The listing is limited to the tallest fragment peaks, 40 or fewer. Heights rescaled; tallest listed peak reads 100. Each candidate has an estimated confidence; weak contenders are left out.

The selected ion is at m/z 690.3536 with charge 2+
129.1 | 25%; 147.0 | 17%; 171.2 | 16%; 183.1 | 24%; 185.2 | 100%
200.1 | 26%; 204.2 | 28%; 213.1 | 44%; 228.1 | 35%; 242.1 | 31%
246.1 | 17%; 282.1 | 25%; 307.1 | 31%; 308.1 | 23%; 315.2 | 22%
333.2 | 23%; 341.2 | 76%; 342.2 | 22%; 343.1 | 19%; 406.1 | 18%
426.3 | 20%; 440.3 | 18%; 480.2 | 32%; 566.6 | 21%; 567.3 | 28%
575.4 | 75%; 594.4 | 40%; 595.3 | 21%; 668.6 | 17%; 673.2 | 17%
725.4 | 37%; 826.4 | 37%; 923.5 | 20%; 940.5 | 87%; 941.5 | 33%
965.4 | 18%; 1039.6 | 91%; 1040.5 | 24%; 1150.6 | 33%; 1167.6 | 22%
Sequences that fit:
1) VLQVNTMNFEGK, 99%
Formula: C60H98N16O19S; Theoretical neutral mass: 1378.6915 Da; Precursor mass error: +0.8 ppm; Matched intensity: 61%; Bond coverage: 10 of 11; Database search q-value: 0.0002; Organism: Ruminiclostridium cellulolyticum; Observed mass: 1378.693 Da; Order not shown by the fragments: V1-L2
Peaks accounted for: {"a2": 185.2, "y9": 1039.6, "y8": 940.5, "b3": 341.2, "b2": 213.1, "y5": 594.4, "y6": 725.4, "y7": 826.4, "y8 13C": 941.5, "y4": 480.2, "y2": 204.2, "y1-H2O": 129.1, "y9 13C": 1040.5, "y3": 333.2, "y10": 1167.6, "y3-H2O": 315.2, "y5 13C": 595.3, "y8-NH3": 923.5, "b4": 440.3, "y1": 147.0}

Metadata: Recorded for this sample: organism: Ruminiclostridium cellulolyticum + Desulfovibrio vulgaris + Methanospirillum hungatei + Methanosaeta concilii; strain: H10 + Hildenborough + JF-1 + GP6; material: cells (quad-culture cell pellet); medium: modified VM medium with 10 g/L cellulose. Protease used: trypsin. Run on LTQ Orbitrap Elite, fragmented with HCD. Low-resolution MS/MS; allow 0.5 m/z on fragment masses.